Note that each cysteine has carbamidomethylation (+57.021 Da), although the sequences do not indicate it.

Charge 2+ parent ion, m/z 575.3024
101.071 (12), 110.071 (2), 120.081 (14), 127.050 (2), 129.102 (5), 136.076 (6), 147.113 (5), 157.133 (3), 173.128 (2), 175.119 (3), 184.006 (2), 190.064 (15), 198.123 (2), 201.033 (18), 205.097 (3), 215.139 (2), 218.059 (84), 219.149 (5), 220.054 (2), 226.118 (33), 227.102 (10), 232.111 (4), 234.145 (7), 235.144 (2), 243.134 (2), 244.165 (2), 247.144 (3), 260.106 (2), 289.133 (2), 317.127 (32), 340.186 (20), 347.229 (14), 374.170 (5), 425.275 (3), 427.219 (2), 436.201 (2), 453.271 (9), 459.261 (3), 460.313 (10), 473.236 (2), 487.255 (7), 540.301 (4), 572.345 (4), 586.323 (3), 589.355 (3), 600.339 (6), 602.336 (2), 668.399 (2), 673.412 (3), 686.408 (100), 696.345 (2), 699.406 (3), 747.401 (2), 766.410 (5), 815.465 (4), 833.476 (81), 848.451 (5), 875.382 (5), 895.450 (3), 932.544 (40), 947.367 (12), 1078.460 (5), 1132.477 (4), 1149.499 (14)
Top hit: GCVFPEILSK
Confidence: confident
Modifications: only the fixed ones
Precursor error: +0.2 ppm
Share of listed intensity explained: 73%
Neutral mass: 1148.590 Da
Specificity: one end was not made by the enzyme
Order not fixed by the main ion series: G1-C2
Peak labels:
ion	m/z
Imm-F	120.081
y1-H2O	129.102
y1	147.113
a2	190.064
internal EI-CO	215.139
b2	218.059
internal VF-CO	219.149
internal PE	227.102
internal CV-CO	232.111
y2	234.145
internal EI	243.134
internal VF	247.144
internal CV	260.106
a3	289.133
b3	317.127
internal PEI	340.186
y3	347.229
internal FPE	374.170
internal PEIL	453.271
y4	460.313
internal VFPE	473.236
internal FPEI	487.255
internal PEILS	540.301
y5	589.355
y6-H2O	668.399
y6	686.408
y7-H2O	815.465
y7	833.476
y8	932.544

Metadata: The origin of the sample is Nicotiana benthamiana. Experimental condition: material: leaf nuclear fractions and isolated Cajal bodies; extract: fluorescence-activated sorted nuclei and particles, crosslink reversed; method: label-free, Orbitrap Exploris 480, top20 HCD; pooled peak list. Enzyme used for proteolysis: trypsin. Where isotope peaks gave a fragment's charge, it was converted to its singly charged m/z.